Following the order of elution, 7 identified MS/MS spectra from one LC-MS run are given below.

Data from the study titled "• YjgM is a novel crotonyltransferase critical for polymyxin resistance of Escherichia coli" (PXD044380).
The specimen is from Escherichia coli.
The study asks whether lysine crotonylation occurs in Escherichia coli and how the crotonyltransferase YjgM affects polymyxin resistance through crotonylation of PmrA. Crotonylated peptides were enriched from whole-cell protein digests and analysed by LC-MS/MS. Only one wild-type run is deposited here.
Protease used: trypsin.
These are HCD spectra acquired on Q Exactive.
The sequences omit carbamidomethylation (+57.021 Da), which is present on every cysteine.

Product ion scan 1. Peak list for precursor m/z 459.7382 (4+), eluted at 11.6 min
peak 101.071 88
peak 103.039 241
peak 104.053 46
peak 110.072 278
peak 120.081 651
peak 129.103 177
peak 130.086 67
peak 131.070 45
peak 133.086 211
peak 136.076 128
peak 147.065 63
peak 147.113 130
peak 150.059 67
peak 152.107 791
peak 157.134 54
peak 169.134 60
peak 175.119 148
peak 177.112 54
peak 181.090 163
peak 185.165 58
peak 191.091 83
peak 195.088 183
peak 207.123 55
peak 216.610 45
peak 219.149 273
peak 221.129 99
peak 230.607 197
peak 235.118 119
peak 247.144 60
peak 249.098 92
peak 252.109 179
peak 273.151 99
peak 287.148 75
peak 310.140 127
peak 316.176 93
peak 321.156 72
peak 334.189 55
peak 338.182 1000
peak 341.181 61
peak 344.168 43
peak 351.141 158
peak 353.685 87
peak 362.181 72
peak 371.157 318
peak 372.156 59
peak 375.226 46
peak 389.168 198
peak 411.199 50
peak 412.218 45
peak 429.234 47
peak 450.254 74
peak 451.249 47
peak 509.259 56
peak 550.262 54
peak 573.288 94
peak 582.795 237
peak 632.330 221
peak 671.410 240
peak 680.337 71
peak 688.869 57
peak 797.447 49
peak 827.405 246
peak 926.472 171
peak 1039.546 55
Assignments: y1 175.119, y2 338.182, y4 550.262, y5²⁺ 353.685, y6²⁺ 411.199, y7²⁺ 509.259, y8²⁺ 582.795, y9²⁺ 632.330, y10²⁺ 688.869, b2 252.109, b3 389.168, b3²⁺ 195.088, b4²⁺ 230.607, b5 573.288, b5²⁺ 287.148, y2-NH3 321.156, b3-H2O 371.157, VF-CO internal 219.149, VF internal 247.144, immonium H 110.072, immonium F 120.081, immonium Y 136.076
Candidate: HNHALVFK[+68.0262]DRPDYR (99%)
Modified residues: crotonylation on K8
Formula: C83H122N26O22

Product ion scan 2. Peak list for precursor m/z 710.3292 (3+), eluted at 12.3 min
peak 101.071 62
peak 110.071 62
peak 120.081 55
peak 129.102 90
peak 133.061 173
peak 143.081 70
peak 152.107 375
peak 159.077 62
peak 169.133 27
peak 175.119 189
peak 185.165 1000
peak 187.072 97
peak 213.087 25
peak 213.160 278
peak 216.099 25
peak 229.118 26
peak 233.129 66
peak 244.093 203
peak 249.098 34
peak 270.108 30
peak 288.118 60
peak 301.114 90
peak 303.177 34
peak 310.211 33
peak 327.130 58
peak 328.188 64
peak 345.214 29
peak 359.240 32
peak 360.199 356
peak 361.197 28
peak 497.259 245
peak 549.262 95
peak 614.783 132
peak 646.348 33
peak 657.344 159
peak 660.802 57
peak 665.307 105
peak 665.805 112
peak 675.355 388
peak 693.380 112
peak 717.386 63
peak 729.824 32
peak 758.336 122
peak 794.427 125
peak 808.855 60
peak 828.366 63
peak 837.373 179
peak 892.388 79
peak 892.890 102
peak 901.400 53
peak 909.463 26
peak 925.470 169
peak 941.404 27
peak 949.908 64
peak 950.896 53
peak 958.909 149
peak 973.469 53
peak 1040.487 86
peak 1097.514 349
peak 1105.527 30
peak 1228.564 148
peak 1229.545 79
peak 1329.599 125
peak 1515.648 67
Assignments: y1 175.119, y2 303.177, y3 360.199, y4 497.259, y5 693.380, y6 794.427, y7 925.470, y8 1040.487, y9 1097.514, y9²⁺ 549.262, y10 1228.564, y10²⁺ 614.783, y11 1329.599, y11²⁺ 665.307, y12²⁺ 729.824, y13²⁺ 758.336, y14²⁺ 808.855, y15²⁺ 837.373, y16²⁺ 901.400, y17²⁺ 958.909, b2 213.160, b3 328.188, y15-H2O²⁺ 828.366, y16-H2O²⁺ 892.388, y16-NH3²⁺ 892.890, y17-H2O²⁺ 949.908, a2 185.165, GT internal 159.077, GE internal 187.072, GTG internal 216.099, ID internal 229.118, DQ internal 244.093, TGE-H2O internal 270.108, TGE internal 288.118, DQG internal 301.114, immonium Q 101.071, immonium H 110.071, y11²⁺ 13C 665.805
Candidate: VIDQGTGETMGDMTK[+68.0262]HGQR (99%)
Modified residues: crotonylation on K15
Formula: C86H141N27O32S2

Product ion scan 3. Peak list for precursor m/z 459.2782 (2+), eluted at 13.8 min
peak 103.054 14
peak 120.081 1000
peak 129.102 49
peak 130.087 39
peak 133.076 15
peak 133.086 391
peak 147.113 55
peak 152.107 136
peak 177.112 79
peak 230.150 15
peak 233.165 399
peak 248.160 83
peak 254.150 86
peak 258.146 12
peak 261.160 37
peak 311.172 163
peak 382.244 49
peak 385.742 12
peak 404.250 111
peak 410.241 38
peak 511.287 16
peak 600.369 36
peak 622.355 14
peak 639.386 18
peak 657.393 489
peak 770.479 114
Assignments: y1 147.113, y2 248.160, y4 404.250, y5 600.369, y6 657.393, y7 770.479, y7²⁺ 385.742, b2 261.160, y1-H2O 129.102, y1-NH3 130.087, y2-H2O 230.150, y6-H2O 639.386, a2 233.165, GK[+68.0262] internal 254.150, GVT internal 258.146, GK[+68.0262]G internal 311.172, GK[+68.0262]GV internal 410.241, immonium F 120.081
Candidate: FLGK[+68.0262]GVTK (99%)
Modified residues: crotonylation on K4
Formula: C44H72N10O11

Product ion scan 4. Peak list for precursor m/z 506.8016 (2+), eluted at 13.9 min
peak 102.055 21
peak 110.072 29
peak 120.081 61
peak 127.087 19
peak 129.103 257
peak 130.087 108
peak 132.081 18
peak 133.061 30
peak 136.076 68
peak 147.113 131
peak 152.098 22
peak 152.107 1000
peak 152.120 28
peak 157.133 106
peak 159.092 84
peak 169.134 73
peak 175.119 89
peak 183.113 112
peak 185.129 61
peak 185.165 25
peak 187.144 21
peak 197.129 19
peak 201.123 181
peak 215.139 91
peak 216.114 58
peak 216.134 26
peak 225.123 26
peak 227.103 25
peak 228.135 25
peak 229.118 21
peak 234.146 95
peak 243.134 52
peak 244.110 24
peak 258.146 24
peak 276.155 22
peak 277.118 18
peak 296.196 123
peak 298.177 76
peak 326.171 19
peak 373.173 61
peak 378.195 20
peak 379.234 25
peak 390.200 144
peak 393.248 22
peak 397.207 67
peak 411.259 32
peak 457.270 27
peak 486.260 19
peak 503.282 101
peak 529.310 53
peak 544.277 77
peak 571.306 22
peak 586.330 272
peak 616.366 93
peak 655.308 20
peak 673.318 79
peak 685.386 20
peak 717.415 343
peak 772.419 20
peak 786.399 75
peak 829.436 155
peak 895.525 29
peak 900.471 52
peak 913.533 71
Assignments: y1 147.113, y2 276.155, y3 390.200, y4 503.282, y5 616.366, y6 717.415, y7 913.533, y7²⁺ 457.270, b2 296.196, y1-H2O 129.103, y1-NH3 130.087, y2-H2O 258.146, y3-NH3 373.173, y4-NH3 486.260, y7-H2O 895.525, b3-H2O 379.234, K[+68.0262]TL-H2O internal 393.248, K[+68.0262]TL internal 411.259, immonium E 102.055
Candidate: VK[+68.0262]TLLNEK (90%)
Modified residues: crotonylation on K2
Formula: C46H81N11O14

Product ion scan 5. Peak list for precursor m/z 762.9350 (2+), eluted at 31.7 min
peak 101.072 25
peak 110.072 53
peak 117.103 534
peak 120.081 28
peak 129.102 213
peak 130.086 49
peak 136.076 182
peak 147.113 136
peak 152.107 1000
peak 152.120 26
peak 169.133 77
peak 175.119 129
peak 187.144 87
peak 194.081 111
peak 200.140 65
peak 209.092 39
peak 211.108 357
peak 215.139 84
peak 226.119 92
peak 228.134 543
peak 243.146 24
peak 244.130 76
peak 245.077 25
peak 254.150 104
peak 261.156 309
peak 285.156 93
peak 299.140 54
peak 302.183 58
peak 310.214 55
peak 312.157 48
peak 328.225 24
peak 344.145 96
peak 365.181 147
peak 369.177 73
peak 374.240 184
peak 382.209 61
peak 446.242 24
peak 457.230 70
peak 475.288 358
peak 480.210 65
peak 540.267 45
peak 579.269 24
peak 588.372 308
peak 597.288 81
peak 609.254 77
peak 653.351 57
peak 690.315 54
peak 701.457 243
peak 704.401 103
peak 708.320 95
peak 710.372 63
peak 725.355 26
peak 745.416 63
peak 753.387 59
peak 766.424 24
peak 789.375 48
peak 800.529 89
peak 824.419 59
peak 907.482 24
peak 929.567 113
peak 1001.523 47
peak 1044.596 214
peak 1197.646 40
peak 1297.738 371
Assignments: y1 147.113, y2 261.156, y3 374.240, y4 475.288, y5 588.372, y6 701.457, y7 800.529, y8 929.567, y9 1044.596, y11 1297.738, b2 228.134, b3 285.156, b7 824.419, y1-H2O 129.102, y1-NH3 130.086, y2-H2O 243.146, y2-NH3 244.130, y12-H2O²⁺ 704.401, b2-NH3 211.108, b6-NH3 708.320, a2 200.140, LT-CO internal 187.144, LT internal 215.139, DE internal 245.077, GK[+68.0262] internal 254.150, ILT-H2O internal 310.214, K[+68.0262]D internal 312.157, ILT internal 328.225, DEV internal 344.145, GK[+68.0262]D internal 369.177, QGK[+68.0262] internal 382.209, DEVI internal 457.230, K[+68.0262]DEV internal 540.267, immonium Q 101.072
Candidate: VQGK[+68.0262]DEVILTLNK (99%)
Modified residues: crotonylation on K4
Formula: C68H117N17O22

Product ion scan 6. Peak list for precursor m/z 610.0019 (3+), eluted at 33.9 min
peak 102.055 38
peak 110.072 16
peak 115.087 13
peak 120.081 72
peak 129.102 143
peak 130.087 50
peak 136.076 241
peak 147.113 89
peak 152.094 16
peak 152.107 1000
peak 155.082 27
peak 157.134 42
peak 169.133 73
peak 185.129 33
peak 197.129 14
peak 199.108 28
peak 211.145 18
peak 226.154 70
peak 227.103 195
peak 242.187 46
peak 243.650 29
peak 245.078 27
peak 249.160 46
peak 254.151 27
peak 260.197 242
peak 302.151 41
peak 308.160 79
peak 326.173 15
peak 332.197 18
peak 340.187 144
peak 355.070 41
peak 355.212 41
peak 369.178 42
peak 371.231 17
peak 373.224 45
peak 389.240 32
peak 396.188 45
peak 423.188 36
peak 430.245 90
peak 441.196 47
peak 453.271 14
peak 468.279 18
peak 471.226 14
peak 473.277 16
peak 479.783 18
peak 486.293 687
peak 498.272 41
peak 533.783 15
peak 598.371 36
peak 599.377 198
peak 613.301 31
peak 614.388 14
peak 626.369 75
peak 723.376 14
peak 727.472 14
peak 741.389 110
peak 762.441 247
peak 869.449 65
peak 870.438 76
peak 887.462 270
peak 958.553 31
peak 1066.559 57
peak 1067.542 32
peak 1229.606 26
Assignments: y1 147.113, y2 260.197, y3 389.240, y4 486.293, y4²⁺ 243.650, y5 599.377, y6 762.441, y7 958.553, y7²⁺ 479.783, b2 226.154, b3 373.224, b4 430.245, b6 626.369, b7 741.389, b8 870.438, b9 1066.559, b9²⁺ 533.783, y1-H2O 129.102, y1-NH3 130.087, y2-H2O 242.187, y3-H2O 371.231, y4-H2O 468.279, b3-H2O 355.212, b7-H2O 723.376, a6 598.371, GP internal 155.082, PV-CO internal 169.133, PV internal 197.129, PE-CO internal 199.108, LP internal 211.145, PE internal 227.103, DE internal 245.078, GPV internal 254.151, PFG internal 302.151, EK[+68.0262]-H2O internal 308.160, EK[+68.0262] internal 326.173, LPE internal 340.187, GPVD internal 369.178, DEK[+68.0262]-H2O internal 423.188, DEK[+68.0262] internal 441.196, LPEL internal 453.271, K[+68.0262]YL internal 473.277, PFGPV internal 498.272, PFGPVD internal 613.301, immonium E 102.055, immonium F 120.081, immonium Y 136.076
Candidate: KPFGPVDEK[+68.0262]YLPELK (99%)
Modified residues: crotonylation on K9
Formula: C88H134N18O24

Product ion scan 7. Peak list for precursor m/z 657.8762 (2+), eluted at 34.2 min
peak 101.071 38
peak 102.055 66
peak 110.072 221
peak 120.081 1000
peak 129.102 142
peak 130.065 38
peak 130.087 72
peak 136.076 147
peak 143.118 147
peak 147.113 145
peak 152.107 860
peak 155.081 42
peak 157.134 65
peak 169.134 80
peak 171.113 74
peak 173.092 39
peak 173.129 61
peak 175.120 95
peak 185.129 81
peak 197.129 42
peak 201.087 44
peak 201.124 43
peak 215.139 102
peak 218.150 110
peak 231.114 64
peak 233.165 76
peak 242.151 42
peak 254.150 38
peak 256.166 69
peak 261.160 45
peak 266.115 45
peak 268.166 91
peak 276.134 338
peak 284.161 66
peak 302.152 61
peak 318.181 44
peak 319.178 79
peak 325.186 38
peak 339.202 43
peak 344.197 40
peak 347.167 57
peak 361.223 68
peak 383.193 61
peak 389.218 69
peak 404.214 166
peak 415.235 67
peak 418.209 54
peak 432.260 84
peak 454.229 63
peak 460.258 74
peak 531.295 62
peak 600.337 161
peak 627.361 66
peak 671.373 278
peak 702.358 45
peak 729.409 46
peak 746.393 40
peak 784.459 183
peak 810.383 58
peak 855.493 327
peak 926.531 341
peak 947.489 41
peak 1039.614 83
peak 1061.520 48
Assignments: y1 147.113, y2 218.150, y4 404.214, y5 600.337, y6 671.373, y7 784.459, y8 855.493, y9 926.531, y10 1039.614, b3 276.134, b4 389.218, b5 460.258, b6 531.295, y1-H2O 129.102, y1-NH3 130.087, y2-NH3 201.124, a2 101.071, a4 361.223, a5 432.260, LA-CO internal 157.134, EA-CO internal 173.092, LA internal 185.129, EA internal 201.087, FL-CO internal 233.165, K[+68.0262]G internal 254.150, LAA internal 256.166, FL internal 261.160, AK[+68.0262] internal 268.166, GFL internal 318.181, AK[+68.0262]G internal 325.186, K[+68.0262]GE internal 383.193, AK[+68.0262]GE internal 454.229, immonium E 102.055, immonium F 120.081
Candidate: AGFLAAIAK[+68.0262]GEAK (99%)
Modified residues: crotonylation on K9
Formula: C61H99N15O17